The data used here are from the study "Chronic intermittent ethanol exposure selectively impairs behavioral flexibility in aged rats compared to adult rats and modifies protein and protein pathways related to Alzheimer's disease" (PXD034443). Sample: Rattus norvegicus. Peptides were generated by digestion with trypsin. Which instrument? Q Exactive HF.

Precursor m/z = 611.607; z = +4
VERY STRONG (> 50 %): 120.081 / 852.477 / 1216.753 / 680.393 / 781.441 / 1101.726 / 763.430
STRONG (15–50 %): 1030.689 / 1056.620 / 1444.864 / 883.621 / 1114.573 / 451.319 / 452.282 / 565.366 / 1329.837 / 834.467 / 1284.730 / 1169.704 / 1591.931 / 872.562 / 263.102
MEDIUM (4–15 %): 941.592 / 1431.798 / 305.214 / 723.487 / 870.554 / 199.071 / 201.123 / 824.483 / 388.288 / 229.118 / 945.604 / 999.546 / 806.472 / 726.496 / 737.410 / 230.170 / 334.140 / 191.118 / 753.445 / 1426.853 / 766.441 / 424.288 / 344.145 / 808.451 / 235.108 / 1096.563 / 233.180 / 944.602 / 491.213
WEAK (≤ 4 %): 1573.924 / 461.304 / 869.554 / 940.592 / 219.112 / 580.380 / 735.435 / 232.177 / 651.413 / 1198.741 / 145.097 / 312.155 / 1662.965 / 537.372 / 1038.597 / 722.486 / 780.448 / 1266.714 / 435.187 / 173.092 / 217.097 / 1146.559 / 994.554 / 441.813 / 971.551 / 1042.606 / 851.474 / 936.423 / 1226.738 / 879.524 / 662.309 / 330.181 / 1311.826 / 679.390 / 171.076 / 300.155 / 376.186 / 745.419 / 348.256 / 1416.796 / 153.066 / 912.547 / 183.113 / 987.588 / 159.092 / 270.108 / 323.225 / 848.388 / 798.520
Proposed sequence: [TMTpro]-FLDTAFDLDAFK[TMTpro]K[TMTpro]
Estimated confidence: secure
Theoretical neutral mass: 2442.3980 Da; Intensity explained: 78%; Cleavages seen: 12 of 12; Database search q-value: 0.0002; Observed mass: 2442.399 Da; Residues the ladder does not order: none
Interpreted peaks: 451.319: y1, 883.621: y2, 1030.689: y3, 1101.726: y4, 1216.753: y5, 1329.837: y6, 1444.864: y7, 1591.931: y8, 1662.965: y9, 452.282: b1, 565.366: b2, 680.393: b3, 781.441: b4, 852.477: b5, 999.546: b6, 1114.573: b7, 1198.741: y5-H2O, 1311.826: y6-H2O, 1426.853: y7-H2O, 1573.924: y8-H2O, 763.430: b4-H2O, 834.467: b5-H2O, 1096.563: b7-H2O, 424.288: a1, 537.372: a2, 753.445: a4, 824.483: a5, 971.551: a6, 145.097: internal-TA-CO, 173.092: internal-TA, 191.118: internal-AF-CO, 201.123: internal-LD-CO, 219.112: internal-AF, 229.118: internal-LD, 235.108: internal-FD-CO, 263.102: internal-FD, 300.155: internal-LDA, 334.140: internal-AFD, 344.145: internal-DLD, 376.186: internal-FDL, 435.187: internal-DTAF, 491.213: internal-FDLD, 580.380: internal-FK[TMTpro], 651.413: internal-AFK[TMTpro], 766.441: internal-DAFK[TMTpro], 120.081: immonium F, 305.214: whole tag